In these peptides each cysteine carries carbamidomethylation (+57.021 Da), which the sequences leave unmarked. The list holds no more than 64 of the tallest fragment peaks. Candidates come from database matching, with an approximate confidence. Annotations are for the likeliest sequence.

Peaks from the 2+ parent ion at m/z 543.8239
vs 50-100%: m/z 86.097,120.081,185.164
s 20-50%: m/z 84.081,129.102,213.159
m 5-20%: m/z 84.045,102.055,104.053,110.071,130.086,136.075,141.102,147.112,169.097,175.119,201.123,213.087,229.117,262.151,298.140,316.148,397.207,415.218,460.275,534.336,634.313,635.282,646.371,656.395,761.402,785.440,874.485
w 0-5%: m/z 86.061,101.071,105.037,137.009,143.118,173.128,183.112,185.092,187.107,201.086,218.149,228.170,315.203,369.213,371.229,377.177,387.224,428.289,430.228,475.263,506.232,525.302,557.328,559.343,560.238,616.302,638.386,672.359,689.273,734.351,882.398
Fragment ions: 460.275 -> y4, 559.343 -> y5 +V, 646.371 -> y6 +S, 761.402 -> y7 +D, 874.485 -> y8 +L, 213.159 -> b2 +LV, 201.086 -> y2-H2O, 185.164 -> a2, 169.097 -> SV-H2O internal, 187.107 -> SV internal, 201.123 -> LD-CO internal, 228.170 -> VK internal, 229.117 -> LD internal, 298.140 -> LDS-H2O internal, 315.203 -> SVK internal, 316.148 -> LDS internal, 371.229 -> KLE internal, 415.218 -> VLDS internal, 428.289 -> SVKL internal, 430.228 -> DSVK internal, 84.045 -> imm. E-H2O, 84.081 -> imm. K-NH3, 86.097 -> imm. L/I, 102.055 -> imm. E
Best candidate: LVLDSVKLEA
How sure: 85%
Other possibilities: IVLDSVKLEA (10%)
Modified residues: none
Chemical formula: C49H87N11O16
Calculated mass: 1085.6332 Da
Mass error: +0.0 ppm
Matched intensity: 55%
Precursor neutral mass: 1085.633 Da

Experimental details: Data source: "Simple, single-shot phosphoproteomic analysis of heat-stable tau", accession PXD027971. The study's record names Macaca mulatta and Rattus norvegicus. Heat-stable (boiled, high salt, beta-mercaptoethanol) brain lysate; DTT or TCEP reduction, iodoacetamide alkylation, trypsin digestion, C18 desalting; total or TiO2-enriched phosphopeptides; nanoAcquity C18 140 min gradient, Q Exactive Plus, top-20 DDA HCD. Experimental condition: material: dorsolateral prefrontal cortex; time: 28.6 years of age; age group: aged; extract: heat-stable fraction, total lysate (unenriched). The peptides result from digestion with trypsin.